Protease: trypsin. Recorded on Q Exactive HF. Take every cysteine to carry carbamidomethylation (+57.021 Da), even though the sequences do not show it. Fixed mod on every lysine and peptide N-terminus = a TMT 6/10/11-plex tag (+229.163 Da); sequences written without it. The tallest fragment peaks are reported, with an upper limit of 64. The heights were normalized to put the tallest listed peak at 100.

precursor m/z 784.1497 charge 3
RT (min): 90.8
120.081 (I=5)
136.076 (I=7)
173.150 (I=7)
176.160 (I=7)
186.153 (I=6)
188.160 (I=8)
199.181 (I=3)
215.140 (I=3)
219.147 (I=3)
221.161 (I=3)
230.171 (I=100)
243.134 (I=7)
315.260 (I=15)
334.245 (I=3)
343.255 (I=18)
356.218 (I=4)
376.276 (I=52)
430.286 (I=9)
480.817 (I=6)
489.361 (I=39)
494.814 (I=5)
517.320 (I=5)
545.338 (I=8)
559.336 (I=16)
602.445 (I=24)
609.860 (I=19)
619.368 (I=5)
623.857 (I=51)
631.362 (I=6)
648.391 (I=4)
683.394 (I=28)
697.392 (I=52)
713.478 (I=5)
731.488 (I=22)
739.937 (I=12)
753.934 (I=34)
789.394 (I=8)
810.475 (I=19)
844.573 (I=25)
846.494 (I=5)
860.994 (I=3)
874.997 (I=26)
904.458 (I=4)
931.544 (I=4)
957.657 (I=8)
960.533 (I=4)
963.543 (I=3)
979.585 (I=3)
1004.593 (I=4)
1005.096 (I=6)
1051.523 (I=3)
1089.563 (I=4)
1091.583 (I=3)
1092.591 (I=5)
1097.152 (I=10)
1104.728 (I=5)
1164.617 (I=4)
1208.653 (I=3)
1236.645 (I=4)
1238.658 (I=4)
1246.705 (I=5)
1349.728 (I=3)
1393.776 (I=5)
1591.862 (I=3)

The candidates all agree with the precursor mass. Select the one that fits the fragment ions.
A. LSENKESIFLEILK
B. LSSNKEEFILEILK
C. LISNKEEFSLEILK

B, LSSNKEEFILEILK. Looking at matched b and y ions, we get 16 for A, 22 for B and 11 for C.

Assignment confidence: confident
Peak assignments: whole tag at 230.171 | y1 at 376.276 | b8++ at 697.392 | b7++ at 623.857 | y2 at 489.361 | b9++ at 753.934 | b11++ at 874.997 | y5 at 844.573 | y3 at 602.445 | y4 at 731.488 | b10++ at 810.475 | b1 at 343.255 | b6++ at 559.336 | a1 at 315.260 | b2 at 430.286 | y6 at 957.657 | internal-LE at 243.134 | b4 at 631.362 | y13++ 13C at 1005.096 | y7 at 1104.728 | y4-H2O at 713.478 | b8 at 1393.776 | b7 at 1246.705 | imm F at 120.081 | b5++ at 494.814 | b3 at 517.320 | internal-ILE at 356.218 | b12++ at 931.544 | y13++ at 1004.593 | internal-LE-CO at 215.140